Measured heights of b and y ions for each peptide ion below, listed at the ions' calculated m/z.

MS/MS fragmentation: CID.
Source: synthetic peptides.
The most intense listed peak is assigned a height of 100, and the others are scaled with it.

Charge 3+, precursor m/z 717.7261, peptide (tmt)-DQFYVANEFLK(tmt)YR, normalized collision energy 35
338.182	7	y2
345.197	36	b1
348.224	4	y3++
404.766	7	y4++
473.256	23	b2
478.300	62	y5++
542.821	11	y6++
599.843	21	y7++
620.324	62	b3
635.361	46	y8++
684.896	21	y9++
695.440	20	y3
766.427	36	y10++
783.387	89	b4
808.524	20	y4
839.961	45	y11++
882.456	62	b5
903.991	100	y12++
907.498	64	b11++
953.493	41	b6
955.593	30	y5
989.030	61	b12++
1067.536	20	b7
1084.635	9	y6
1196.578	29	b8
1198.678	18	y7
1269.715	23	y8
1343.647	5	b9
1368.784	9	y9
1456.731	4	b10
1531.847	4	y10

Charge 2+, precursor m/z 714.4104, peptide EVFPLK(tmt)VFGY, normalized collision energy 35
229.118	4	b2
239.103	3	y2
376.187	7	b3
386.171	14	y3
472.294	5	b6++
473.239	19	b4
478.294	1	y6++
485.239	8	y4
521.829	15	b7++
526.821	100	y7++
586.324	12	b5
595.363	37	b8++
600.355	68	y8++
623.873	48	b9++
649.889	1	y9++
842.497	12	y5
943.581	16	b6
955.581	2	y6
1042.650	24	b7
1052.634	39	y7
1189.718	1	b8
1199.703	6	y8

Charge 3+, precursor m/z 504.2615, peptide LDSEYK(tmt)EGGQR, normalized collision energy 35
175.119	1	y1
229.118	12	b2
303.178	1	y2
316.150	3	b3
360.199	7	y3
417.220	26	y4
445.193	4	b4
452.264	31	y6++
483.261	11	b6++
533.796	45	y7++
546.263	21	y5
547.782	15	b7++
576.293	4	b8++
598.317	11	y8++
608.256	3	b5
641.833	100	y9++
668.833	1	b10++
699.347	21	y10++

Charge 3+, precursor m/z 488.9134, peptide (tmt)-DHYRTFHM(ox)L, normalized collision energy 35
279.137	14	y2
345.197	31	b1
401.214	3	b4++
410.710	2	y6++
416.196	2	y3
451.738	85	b5++
525.272	12	b6++
560.771	41	y8++
563.265	2	y4
593.801	100	b7++
645.319	1	b3
667.319	8	b8++

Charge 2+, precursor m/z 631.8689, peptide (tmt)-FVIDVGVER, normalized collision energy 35
377.239	9	b1
460.251	2	y4
476.307	9	b2
559.320	100	y5
589.391	7	b3
674.347	4	y6
704.418	98	b4
787.431	6	y7
803.486	5	b5
860.508	8	b6
886.499	11	y8
959.576	7	b7
1088.619	11	b8

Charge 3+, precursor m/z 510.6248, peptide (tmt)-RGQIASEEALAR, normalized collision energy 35
175.119	12	y1
193.639	2	b1++
222.150	1	b2++
246.156	4	y2
286.179	9	b3++
342.721	10	b4++
344.685	1	y6++
359.240	7	y3
378.240	17	b5++
386.271	1	b1
421.756	11	b6++
430.277	37	y4
443.293	3	b2
486.277	23	b7++
550.799	83	b8++
559.320	29	y5
571.351	2	b3
572.801	6	y11++
586.317	100	b9++
642.859	67	b10++
678.378	36	b11++
684.435	4	b4
688.362	24	y6
755.473	4	b5
775.394	35	y7
842.505	1	b6
846.432	16	y8
959.516	2	y9
971.547	1	b7
1144.596	1	y11
1171.627	3	b9

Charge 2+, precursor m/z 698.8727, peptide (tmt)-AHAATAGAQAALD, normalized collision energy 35
405.227	2	b7++
438.266	2	b2
440.746	6	b8++
504.775	21	b9++
509.303	2	b3
517.262	2	y5
540.293	59	b10++
575.812	100	b11++
580.340	4	b4
632.354	27	b12++
645.320	4	y7
681.388	18	b5
716.357	1	y8
752.425	3	b6
809.447	1	b7
880.484	6	b8
1008.542	3	b9
1150.617	1	b11

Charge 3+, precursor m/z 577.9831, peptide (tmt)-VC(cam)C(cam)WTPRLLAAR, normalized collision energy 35
175.119	8	y1
317.193	3	y3
329.239	6	b1
350.235	2	y6++
398.761	6	y7++
430.277	6	y4
449.285	3	y8++
489.269	9	b2
542.325	6	y9++
543.361	11	y5
595.294	9	b7++
622.340	8	y10++
649.300	18	b3
651.836	3	b8++
699.462	2	y6
702.355	26	y11++
708.378	15	b9++
743.897	33	b10++
779.415	100	b11++
796.515	2	y7
835.379	6	b4
936.427	8	b5

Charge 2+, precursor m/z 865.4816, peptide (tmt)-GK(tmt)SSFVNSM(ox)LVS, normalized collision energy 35
532.829	6	b6++
589.850	6	b7++
633.366	17	b8++
644.450	2	b2
666.313	5	y6
706.884	52	b9++
722.389	4	y11++
731.482	56	b3
763.426	100	b10++
765.381	9	y7
812.960	95	b11++
818.514	3	b4
965.582	4	b5
1064.651	8	b6
1178.693	5	b7
1265.725	2	b8